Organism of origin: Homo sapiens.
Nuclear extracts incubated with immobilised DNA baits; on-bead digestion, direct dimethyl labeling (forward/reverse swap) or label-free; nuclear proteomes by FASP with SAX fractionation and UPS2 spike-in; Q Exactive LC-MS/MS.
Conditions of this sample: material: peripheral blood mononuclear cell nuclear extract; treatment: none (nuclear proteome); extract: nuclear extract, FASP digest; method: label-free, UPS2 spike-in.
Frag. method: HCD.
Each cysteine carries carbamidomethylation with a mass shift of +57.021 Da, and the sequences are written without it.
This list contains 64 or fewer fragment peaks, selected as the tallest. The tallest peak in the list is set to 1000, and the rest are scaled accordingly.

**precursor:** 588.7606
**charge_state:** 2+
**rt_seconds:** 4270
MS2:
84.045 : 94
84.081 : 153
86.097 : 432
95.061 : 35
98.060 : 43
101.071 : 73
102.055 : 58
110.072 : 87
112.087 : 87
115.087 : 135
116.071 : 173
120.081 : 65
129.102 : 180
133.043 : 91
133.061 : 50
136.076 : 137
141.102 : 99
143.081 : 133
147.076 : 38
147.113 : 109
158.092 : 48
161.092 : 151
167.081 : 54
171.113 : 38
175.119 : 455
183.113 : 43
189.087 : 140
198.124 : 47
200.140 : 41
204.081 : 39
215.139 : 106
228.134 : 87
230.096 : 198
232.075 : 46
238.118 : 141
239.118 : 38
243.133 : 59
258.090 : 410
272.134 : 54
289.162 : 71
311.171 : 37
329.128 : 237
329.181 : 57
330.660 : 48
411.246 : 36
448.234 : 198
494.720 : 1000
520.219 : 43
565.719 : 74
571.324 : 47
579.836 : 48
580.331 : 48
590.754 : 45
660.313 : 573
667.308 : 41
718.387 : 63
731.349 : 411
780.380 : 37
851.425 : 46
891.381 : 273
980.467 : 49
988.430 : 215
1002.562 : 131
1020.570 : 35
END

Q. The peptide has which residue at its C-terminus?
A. R (arginine).

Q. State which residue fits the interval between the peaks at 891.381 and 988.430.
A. The residue mass of proline (P) is 97.053, which matches the gap of 97.049.

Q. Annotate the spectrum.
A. [(175.119, "y1 +R"), (448.234, "y3 +LC"), (660.313, "y5 +PD"), (330.660, "y5++"), (731.349, "y6 +A"), (891.381, "y7 +C"), (988.430, "y8 +P"), (494.720, "y8++"), (189.087, "b2 +ST"), (158.092, "y1-NH3"), (161.092, "a2"), (204.081, "int CA-CO"), (230.096, "int PC-CO"), (232.075, "int CA"), (258.090, "int PC"), (329.128, "int PCA"), (86.097, "L/I immonium"), (112.087, "R-NH3 immonium"), (133.043, "C(cam) immonium")]

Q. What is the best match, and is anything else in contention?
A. STPCAPDLCR
Estimated confidence: 0.99

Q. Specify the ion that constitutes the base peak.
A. Ion: y8++. m/z: 494.720. Corresponds to the last 8 residues (PCAPDLCR), charge 2+.

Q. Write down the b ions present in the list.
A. b2.